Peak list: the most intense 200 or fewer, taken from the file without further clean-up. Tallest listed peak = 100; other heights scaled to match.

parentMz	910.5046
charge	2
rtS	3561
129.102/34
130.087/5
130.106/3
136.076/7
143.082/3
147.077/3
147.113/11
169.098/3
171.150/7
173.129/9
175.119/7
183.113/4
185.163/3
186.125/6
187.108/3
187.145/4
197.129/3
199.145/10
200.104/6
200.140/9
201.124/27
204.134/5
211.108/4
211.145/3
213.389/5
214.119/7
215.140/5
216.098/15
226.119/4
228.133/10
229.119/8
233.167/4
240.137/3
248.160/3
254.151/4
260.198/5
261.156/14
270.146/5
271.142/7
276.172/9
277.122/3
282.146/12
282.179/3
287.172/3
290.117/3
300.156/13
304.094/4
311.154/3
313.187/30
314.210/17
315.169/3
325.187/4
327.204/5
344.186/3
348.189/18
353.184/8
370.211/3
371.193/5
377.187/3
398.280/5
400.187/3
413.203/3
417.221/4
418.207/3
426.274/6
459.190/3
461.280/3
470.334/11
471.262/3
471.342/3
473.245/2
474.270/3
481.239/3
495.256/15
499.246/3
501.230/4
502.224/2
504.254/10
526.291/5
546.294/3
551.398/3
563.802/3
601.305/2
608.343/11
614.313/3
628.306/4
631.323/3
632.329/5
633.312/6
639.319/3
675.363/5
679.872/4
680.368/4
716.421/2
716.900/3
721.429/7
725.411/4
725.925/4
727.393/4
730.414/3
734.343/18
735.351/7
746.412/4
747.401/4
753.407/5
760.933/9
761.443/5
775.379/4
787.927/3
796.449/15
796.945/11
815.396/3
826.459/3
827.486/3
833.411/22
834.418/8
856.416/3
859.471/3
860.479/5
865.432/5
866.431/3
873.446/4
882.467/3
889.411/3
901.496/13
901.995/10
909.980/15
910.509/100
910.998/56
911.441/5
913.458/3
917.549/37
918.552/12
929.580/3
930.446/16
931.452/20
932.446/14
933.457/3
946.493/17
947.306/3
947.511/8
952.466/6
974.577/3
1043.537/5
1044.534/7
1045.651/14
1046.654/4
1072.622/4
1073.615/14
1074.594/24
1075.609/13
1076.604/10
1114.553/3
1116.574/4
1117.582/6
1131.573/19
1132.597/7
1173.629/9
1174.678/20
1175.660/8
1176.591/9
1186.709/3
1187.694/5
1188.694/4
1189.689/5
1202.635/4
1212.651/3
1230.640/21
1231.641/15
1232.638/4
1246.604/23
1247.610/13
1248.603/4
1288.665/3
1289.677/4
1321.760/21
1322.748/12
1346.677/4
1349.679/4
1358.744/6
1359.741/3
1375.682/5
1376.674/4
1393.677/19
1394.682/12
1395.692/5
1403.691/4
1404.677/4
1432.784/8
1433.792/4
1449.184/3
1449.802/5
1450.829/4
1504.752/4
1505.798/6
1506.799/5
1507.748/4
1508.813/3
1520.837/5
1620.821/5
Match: EVAAQFEKPVLLFSGGK, confident, 99%
Molecular formula: C85H134N20O24
Calculated monoisotopic mass: 1818.9880 Da
Precursor mass error: +3.7 ppm
Bond coverage: 14 of 16
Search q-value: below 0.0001
Neutral mass: 1818.995 Da
Peak identities: y1 +K (147.113); y2 +G (204.134); y3 +G (261.156); y4 +S (348.189); y5 +F (495.256); y6 +L (608.343); y7 +L (721.429); y9 +PV (917.549); y10 +K (1045.651); y11 +E (1174.678); y12 +F (1321.760); y13 +Q (1449.802); y13++ (725.411); y14 +A (1520.837); y14++ (760.933); y15++ +A (796.449); b2 +EV (229.119); b3 +A (300.156); b4 +A (371.193); b5 +Q (499.246); b11 (1212.651); y1-H2O (129.102); y1-NH3 (130.087); y2-H2O (186.125); y2-NH3 (187.108); y13-NH3 (1432.784); y13-NH3++ (716.900); y15-NH3++ (787.927); b2-H2O (211.108); b3-H2O (282.146); b4-H2O (353.184); b5-H2O (481.239); b6-H2O (628.306); a2 (201.124); prec-H2O++ (901.496); prec++ (910.509); int AAQ (271.142); int VAAQ (370.211); int AAQF (418.207); int LLFS (461.280); y1-H2O isotope (130.106); y15++ isotope (796.945); prec-H2O++ isotope (901.995); y9 isotope (918.552); y10 isotope (1046.654); y13-NH3 isotope (1433.792)

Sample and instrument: This one is from Maribacter sp. MAR_2009_72. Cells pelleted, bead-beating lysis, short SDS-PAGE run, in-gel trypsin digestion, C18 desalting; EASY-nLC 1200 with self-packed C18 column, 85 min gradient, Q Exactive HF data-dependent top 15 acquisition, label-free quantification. Sample details: strain: MAR_2009_72 (DSM 29384); material: cells; medium: HaHa_100V with 0.3 g/L casamino acids; treatment: galactose; dose: 2 g/L; time: harvest at OD600 0.25. Enzymatic digestion was performed using trypsin. Precursors were fragmented using HCD; instrument: Q Exactive HF.